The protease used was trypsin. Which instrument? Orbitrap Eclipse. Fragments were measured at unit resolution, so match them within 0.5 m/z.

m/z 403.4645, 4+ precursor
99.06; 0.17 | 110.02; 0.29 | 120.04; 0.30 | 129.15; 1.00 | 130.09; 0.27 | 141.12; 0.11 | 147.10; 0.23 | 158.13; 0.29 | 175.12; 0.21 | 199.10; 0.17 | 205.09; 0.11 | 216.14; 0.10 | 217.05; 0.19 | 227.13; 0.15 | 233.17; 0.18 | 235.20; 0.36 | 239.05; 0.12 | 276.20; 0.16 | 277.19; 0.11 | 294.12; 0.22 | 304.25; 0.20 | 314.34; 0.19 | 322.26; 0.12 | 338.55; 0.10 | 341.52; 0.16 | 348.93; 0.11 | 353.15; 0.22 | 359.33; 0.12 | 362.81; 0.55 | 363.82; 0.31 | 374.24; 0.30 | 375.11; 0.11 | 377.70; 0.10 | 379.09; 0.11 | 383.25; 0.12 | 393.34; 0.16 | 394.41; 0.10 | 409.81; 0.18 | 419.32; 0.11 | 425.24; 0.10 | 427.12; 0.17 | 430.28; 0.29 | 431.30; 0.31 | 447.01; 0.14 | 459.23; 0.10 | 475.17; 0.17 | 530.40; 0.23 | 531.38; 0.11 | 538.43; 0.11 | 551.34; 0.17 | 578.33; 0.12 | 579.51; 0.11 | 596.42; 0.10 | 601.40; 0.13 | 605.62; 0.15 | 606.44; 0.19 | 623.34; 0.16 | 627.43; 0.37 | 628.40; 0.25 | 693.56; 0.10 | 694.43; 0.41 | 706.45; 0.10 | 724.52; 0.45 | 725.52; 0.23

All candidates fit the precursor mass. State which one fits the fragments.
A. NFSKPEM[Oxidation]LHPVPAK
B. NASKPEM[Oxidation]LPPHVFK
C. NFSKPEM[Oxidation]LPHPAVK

Option B.

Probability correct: 0.99
Assigned peaks:
120.04	immonium F
129.15	y1-18
147.10	y1
158.13	a2
276.20	y2-18
314.34	b6(2+) or y5(2+)
362.81	y6(2+)
383.25	b4-18
393.34	y3
419.32	y7(2+)
530.40	y4
627.43	y5 or b6
706.45	y6-18
724.52	y6
725.52	y6 13C